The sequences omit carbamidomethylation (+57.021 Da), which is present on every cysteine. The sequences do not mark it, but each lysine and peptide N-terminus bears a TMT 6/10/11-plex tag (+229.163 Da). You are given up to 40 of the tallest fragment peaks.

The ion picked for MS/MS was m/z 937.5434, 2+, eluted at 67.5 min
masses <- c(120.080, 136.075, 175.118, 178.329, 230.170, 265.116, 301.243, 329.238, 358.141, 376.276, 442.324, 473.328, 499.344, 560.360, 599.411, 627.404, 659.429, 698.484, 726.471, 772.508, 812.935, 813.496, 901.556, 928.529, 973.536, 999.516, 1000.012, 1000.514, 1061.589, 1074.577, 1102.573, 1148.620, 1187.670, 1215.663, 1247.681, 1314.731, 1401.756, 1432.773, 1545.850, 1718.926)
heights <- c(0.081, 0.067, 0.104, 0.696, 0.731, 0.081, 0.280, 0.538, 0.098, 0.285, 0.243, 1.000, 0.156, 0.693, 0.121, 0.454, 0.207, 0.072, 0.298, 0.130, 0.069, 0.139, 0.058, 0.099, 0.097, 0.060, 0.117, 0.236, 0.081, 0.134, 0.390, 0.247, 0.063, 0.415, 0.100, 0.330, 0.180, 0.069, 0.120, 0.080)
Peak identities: 376.276 is y1; 473.328 is y2; 560.360 is y3; 659.429 is y4; 772.508 is y5; 901.556 is y6; 1061.589 is y7; 1148.620 is y8; 1247.681 is y9; 1432.773 is y11; 1545.850 is y12; 329.238 is b1; 442.324 is b2; 499.344 is b3; 627.404 is b4; 726.471 is b5; 813.496 is b6; 973.536 is b7; 1102.573 is b8; 1215.663 is b9; 1314.731 is b10; 1401.756 is b11; 301.243 is a1; 599.411 is a4; 1074.577 is a8; 1187.670 is a9; 230.170 is intact tag
Peptide: VLGQVSCELVSPK - confident, 99%
Formula: C77[13C]8H146N18[15N]2O24S; Calculated monoisotopic mass: 1873.0749 Da; Bond coverage: 12 of 12; Species: Homo sapiens; Observed mass: 1873.072 Da; Order not shown by the fragments: none

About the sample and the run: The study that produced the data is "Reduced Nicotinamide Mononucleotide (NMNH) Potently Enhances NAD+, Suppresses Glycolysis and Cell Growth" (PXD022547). Species of origin: Homo sapiens. The sample: material: cultured cells. Proteins were proteolysed with trypsin. Fragmentation was carried out by HCD, with Orbitrap Fusion Lumos as the instrument.